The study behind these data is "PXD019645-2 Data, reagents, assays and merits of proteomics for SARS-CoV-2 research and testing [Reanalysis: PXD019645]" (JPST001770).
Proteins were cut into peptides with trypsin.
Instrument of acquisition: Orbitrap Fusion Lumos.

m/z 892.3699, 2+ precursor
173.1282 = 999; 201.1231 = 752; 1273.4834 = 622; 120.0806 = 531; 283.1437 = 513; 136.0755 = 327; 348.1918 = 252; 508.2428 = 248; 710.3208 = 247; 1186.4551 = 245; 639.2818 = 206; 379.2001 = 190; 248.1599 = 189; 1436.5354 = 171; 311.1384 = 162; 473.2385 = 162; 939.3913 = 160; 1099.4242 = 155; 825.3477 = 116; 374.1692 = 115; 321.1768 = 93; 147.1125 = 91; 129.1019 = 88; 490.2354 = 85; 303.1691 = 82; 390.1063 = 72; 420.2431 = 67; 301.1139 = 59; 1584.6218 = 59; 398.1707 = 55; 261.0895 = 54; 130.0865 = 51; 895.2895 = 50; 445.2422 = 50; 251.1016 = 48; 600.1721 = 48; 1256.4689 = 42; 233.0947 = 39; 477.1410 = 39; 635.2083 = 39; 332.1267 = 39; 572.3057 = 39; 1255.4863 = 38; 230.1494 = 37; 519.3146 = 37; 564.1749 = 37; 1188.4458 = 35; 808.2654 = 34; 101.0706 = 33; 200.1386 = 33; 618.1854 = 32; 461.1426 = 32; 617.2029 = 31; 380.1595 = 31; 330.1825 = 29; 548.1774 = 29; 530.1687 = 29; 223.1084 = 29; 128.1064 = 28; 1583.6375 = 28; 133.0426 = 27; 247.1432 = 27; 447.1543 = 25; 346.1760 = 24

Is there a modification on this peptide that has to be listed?
Yes, list carbamidomethylation on C7.

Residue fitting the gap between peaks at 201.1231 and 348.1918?
Gap 147.0687: phenylalanine (F), residue mass 147.0684.

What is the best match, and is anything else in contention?
TVFYSSC[+57.0215]NDAMEMTK - 0.99

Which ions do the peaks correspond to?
{"120.0806": "imm. F", "129.1019": "y1-H2O+", "130.0865": "y1-NH3+", "133.0426": "imm. C(cam)", "136.0755": "imm. Y", "147.1125": "y1+", "173.1282": "a2+", "201.1231": "b2+", "223.1084": "internal YS-CO", "230.1494": "y2-H2O+", "233.0947": "internal MT", "247.1432": "internal VF", "248.1599": "y2+", "251.1016": "internal YS", "261.0895": "internal ME", "283.1437": "internal FY-CO", "301.1139": "internal NDA", "311.1384": "internal FY", "330.1825": "b3-H2O+", "332.1267": "internal AME", "348.1918": "b3+", "379.2001": "y3+", "380.1595": "internal FYS-H2O", "390.1063": "internal C[+57.0215]ND", "398.1707": "internal FYS", "447.1543": "internal DAME", "461.1426": "internal C[+57.0215]NDA", "477.1410": "internal SC[+57.0215]ND", "490.2354": "y4-H2O+", "508.2428": "y4+", "639.2818": "y5+", "710.3208": "y6+", "825.3477": "y7+", "939.3913": "y8+", "1099.4242": "y9+", "1186.4551": "y10+", "1256.4689": "y11-NH3+", "1273.4834": "y11+", "1436.5354": "y12+"}